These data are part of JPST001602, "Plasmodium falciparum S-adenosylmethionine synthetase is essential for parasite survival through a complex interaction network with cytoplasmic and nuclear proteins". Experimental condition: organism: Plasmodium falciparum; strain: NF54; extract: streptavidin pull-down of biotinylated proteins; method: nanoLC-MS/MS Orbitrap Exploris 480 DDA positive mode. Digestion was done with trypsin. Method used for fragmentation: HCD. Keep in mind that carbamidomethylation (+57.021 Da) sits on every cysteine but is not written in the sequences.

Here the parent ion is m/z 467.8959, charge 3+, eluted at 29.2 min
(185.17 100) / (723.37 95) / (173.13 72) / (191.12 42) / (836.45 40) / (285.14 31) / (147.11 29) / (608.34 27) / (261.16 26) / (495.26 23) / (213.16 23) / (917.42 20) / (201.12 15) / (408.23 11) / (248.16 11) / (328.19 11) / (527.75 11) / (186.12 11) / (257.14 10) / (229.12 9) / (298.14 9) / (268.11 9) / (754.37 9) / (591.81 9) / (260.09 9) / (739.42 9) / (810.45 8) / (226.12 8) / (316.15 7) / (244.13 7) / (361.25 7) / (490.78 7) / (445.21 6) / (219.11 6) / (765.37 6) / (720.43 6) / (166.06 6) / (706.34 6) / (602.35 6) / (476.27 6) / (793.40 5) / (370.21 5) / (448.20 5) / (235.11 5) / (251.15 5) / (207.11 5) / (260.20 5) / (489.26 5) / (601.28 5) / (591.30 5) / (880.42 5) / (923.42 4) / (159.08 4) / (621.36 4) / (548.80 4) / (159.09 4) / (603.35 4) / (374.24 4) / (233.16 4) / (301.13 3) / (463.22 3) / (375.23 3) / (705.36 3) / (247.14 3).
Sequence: SLFHYYDDLTK (99%)
Modified residues: none | Calculated mass: 1400.6612 Da | Share of listed intensity explained: 22% | Cleavages seen: 9 of 10 | Order taken from the database: S1-L2
Peak identities: a2 (173.13), y1 (147.11), y7 (917.42), b2 (201.12), y2 (248.16), y8(2+) (527.75), y6 (754.37), y3 (361.25), y4 (476.27), internal-FHY (448.20), y9(2+) (601.28), y5 (591.30)